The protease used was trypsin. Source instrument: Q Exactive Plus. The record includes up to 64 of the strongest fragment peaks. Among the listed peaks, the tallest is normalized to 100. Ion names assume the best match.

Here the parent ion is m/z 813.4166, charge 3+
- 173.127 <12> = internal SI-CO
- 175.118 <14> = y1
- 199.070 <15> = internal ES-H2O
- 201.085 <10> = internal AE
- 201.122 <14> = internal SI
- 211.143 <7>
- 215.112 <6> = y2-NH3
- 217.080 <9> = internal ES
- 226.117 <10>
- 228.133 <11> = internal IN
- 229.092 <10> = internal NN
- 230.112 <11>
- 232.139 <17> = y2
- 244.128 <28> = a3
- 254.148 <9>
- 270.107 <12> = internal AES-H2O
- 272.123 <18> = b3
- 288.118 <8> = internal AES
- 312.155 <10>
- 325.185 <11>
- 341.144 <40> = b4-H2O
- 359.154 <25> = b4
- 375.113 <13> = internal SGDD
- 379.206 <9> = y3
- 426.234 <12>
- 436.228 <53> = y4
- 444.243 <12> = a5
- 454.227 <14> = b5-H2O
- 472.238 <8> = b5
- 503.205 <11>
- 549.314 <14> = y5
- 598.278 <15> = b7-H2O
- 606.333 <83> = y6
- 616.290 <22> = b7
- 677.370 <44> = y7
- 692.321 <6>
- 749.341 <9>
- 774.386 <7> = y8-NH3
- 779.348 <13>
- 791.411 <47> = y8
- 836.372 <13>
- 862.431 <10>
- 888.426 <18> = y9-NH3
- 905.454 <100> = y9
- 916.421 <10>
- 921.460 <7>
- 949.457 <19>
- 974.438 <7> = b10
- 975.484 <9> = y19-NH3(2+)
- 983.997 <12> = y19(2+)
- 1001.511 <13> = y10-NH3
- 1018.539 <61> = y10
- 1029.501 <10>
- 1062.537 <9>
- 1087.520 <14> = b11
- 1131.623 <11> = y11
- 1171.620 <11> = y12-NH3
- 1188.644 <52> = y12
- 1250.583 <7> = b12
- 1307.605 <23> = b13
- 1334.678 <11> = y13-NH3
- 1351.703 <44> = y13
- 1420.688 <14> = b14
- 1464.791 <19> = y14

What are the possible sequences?
AAESISGDDKLYGIINNAGIGFGR
Est. probability: 99%